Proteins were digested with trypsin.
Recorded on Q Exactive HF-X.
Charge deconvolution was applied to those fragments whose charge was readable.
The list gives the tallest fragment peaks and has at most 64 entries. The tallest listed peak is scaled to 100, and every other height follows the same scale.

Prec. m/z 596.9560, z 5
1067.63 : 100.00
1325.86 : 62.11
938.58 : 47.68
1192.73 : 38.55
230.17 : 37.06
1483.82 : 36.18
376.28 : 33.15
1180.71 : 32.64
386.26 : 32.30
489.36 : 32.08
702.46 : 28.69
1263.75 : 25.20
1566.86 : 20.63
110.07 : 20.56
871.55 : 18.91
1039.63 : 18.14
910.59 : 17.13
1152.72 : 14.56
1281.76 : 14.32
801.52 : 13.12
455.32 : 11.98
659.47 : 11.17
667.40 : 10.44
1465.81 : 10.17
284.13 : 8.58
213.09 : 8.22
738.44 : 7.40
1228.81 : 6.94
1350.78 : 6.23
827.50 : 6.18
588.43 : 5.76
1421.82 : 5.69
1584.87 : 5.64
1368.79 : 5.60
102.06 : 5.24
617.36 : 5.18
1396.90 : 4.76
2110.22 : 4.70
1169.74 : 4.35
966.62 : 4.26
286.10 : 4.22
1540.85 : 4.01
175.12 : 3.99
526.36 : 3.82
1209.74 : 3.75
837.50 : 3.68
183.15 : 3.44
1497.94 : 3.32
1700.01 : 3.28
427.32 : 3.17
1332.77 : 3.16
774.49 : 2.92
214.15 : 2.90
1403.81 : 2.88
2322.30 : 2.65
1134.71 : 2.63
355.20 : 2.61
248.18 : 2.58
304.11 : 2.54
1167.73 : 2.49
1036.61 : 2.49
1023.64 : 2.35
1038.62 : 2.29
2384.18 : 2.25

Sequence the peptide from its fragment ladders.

The precursor's neutral mass is 2979.744 Da, given m/z 596.9560 and charge 5+.

From a start of water plus a proton (19.018), the y ions read from the C-terminal end:
y1 376.28: +357.26 = K(+229.16)
y2 489.36: +113.08 = L/I
y3 588.43: +99.07 = V
y4 659.47: +71.04 = A
y5 774.49: +115.02 = D
y6 871.55: +97.06 = P
y7 1228.81: +357.26 = K(+229.16)
y8 1325.86: +97.05 = P
y9 1396.90: +71.04 = A
y10 1497.94: +101.04 = T
y12 1700.01: +202.07 = a gap consistent with A + M, or D + S
How far from the last y ion to MH+? 1280.74 = a stretch of undetermined residues

b series from the N-terminal end, starting value H+ (1.007):
b2 702.46: +701.45 = a gap consistent with D + K(+229.16), after taking off the terminal +229.16
b3 801.52: +99.06 = V
b4 938.58: +137.06 = H
b5 1067.63: +129.05 = E
b6 1180.71: +113.08 = L/I
b7 1281.76: +101.05 = T
b8 1368.79: +87.03 = S
b9 1483.82: +115.03 = D
b10 1584.87: +101.05 = T
b? 2110.22: +525.35 = a stretch of undetermined residues
b? 2322.30: +212.08 = a gap consistent with D + P

From these steps alone: {701.45}VHELTSDTAPK(+229.16)PDAVLK(+229.16). I and L are not distinguished.

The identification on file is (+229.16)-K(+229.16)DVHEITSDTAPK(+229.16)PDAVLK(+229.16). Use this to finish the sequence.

(+229.16)-K(+229.16)D accounts for the 701.45 gap (calc. 701.448).
Total: 2979.742 Da calculated, 2979.744 Da from the precursor.

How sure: 0.99
Marked peaks: 376.28 y1+, 489.36 y2+, 588.43 y3+, 659.47 y4+, 774.49 y5+, 871.55 y6+, 1228.81 y7+, 1325.86 y8+, 1396.90 y9+, 1497.94 y10+, 1700.01 y12+, 702.46 b2+, 801.52 b3+, 938.58 b4+, 1067.63 b5+, 1180.71 b6+, 1281.76 b7+, 1368.79 b8+, 1483.82 b9+, 1584.87 b10+, 2110.22 b13+, 2322.30 b15+, 1263.75 b7-H2O+, 1350.78 b8-H2O+, 1465.81 b9-H2O+, 1566.86 b10-H2O+, 910.59 a4+, 1039.63 a5+, 1152.72 a6+, 213.09 int(PD), 284.13 int(PDA), 286.10 int(TSD-H2O), 304.11 int(TSD), 427.32 int(PK(+229.16)-CO), 455.32 int(PK(+229.16)), 526.36 int(APK(+229.16)), 667.40 int(PK(+229.16)PD), 738.44 int(PK(+229.16)PDA), 837.50 int(PK(+229.16)PDAV), 102.06 imm. E, 110.07 imm. H, 230.17 whole tag